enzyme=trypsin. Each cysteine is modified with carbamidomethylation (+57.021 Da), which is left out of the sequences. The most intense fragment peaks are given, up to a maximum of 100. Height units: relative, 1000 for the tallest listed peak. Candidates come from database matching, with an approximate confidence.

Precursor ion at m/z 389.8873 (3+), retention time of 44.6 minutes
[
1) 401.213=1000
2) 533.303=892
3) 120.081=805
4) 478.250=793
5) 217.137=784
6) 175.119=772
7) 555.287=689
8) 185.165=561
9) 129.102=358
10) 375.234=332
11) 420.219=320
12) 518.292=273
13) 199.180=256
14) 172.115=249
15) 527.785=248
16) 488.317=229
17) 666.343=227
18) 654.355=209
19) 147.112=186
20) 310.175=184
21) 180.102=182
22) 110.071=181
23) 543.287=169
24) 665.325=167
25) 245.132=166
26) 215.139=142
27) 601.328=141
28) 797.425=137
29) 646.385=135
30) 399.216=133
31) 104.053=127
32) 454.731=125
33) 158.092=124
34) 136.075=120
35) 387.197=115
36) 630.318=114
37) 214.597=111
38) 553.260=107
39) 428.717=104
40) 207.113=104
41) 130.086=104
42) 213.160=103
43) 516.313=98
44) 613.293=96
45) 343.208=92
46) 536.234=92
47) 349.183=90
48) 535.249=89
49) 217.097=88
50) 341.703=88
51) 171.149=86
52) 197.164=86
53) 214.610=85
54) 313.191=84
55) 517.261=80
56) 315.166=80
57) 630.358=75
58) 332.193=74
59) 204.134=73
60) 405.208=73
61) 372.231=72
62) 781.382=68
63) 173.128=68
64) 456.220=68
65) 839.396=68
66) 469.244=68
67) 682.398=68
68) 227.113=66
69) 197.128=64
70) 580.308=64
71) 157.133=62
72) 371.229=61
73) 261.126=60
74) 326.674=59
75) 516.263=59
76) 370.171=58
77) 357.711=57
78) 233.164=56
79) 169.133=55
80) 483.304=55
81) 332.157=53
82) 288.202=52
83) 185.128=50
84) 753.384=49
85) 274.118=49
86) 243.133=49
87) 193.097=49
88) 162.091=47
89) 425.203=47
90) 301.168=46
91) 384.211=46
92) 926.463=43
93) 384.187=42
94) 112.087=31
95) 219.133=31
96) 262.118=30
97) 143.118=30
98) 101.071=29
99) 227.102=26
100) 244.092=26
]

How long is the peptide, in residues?
10 residues long.

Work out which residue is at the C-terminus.
Arginine, R.

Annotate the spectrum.
175.119 → y1
288.202 → y2
375.234 → y3
488.317 → y4
313.191 → y5^2
682.398 → y6
341.703 → y6^2
797.425 → y7
399.216 → y7^2
926.463 → y8
371.229 → b3
158.092 → y1-17
454.731 → y8-18^2
332.157 → b6-17^2
384.211 → prec-17^3
110.071 → immonium H
112.087 → immonium R-17

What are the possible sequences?
1. KIEN[Deamidated]GHISIR, confident